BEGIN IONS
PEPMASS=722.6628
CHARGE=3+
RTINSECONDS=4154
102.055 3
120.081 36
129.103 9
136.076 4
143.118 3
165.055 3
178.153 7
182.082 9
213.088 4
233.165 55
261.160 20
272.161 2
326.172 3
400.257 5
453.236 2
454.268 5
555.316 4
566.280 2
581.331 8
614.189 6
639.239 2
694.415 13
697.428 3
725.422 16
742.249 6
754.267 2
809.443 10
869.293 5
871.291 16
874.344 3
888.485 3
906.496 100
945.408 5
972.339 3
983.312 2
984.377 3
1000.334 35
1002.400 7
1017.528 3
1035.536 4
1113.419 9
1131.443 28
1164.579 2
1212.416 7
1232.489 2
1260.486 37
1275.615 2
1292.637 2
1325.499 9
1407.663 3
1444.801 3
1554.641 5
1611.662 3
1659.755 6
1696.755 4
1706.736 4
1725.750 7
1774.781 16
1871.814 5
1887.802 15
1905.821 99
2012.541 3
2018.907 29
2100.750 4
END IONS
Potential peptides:
  FLMDDHDQEEPDLKTGLY, 0.99
Mods: none
Elemental formula: C95H140N22O34S
Precursor error: +2.0 ppm
Cleavages seen: 15 of 17
Protein: Protein HEXIM1 (HEXIM1, O94992)
Position in protein: 208-225
Protein's organism: Homo sapiens
Fragment matches: 102.055 (immonium E), 120.081 (immonium F), 136.076 (immonium Y), 182.082 (y1), 213.088 (internal-PD), 233.165 (a2), 261.160 (b2), 272.161 (internal-TGL), 326.172 (internal-PDL), 400.257 (internal-LKTG), 453.236 (y4), 454.268 (internal-PDLK), 555.316 (internal-PDLKT), 581.331 (y5), 694.415 (y6), 809.443 (y7), 874.344 (b7), 888.485 (y8-H2O), 906.496 (y8), 1002.400 (b8), 1017.528 (y9-H2O), 1035.536 (y9), 1131.443 (b9), 1164.579 (y10), 1232.489 (a10), 1260.486 (b10), 1275.615 (y11-NH3), 1292.637 (y11), 1407.663 (y12), 1659.755 (y14), 1774.781 (y15), 1871.814 (b16), 1887.802 (y16-H2O), 1905.821 (y16), 2018.907 (y17)

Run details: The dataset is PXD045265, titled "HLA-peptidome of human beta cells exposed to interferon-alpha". Organism of origin: Homo sapiens. Peptides analyzed as is, no protease digest. Data were collected on Q Exactive HF.